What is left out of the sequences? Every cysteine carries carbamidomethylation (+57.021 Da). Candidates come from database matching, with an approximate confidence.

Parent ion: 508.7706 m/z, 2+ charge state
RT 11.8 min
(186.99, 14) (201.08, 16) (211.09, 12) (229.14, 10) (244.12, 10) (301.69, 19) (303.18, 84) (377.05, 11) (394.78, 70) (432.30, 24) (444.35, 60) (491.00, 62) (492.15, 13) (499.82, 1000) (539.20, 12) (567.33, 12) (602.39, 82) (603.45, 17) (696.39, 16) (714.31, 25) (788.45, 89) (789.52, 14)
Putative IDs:
  EVGEGIEKR 99%
Molecular formula: C42H73N13O16
Calculated monoisotopic mass: 1015.5298 Da
Precursor error: -3.1 ppm
Matched intensity: 86%
Bond coverage: 4 of 8
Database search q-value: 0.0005
Species: Bacillus subtilis
Observed mass: 1015.527 Da
Specificity: one end was not made by the enzyme
Fragment assignments:
  229.14 b(2)
  303.18 y(2)
  394.78 y(7)^2
  432.30 y(3)
  499.82 parent-H2O^2
  567.33 b(6)-H2O
  602.39 y(5)
  603.45 y(5) iso1
  696.39 b(7)-H2O
  714.31 b(7)
  788.45 y(7)
  789.52 y(7) iso1

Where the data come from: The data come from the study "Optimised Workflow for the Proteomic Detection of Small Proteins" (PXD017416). The sample was prepared from Bacillus subtilis subsp. subtilis str. 168. Experimental condition: strain: 168 trp+; material: cells (intracellular proteins); extract: Arg-C digest; method: LTQ Orbitrap Elite, CID. Precursors were fragmented using CID. Expect fragment mass errors of up to 0.5 m/z.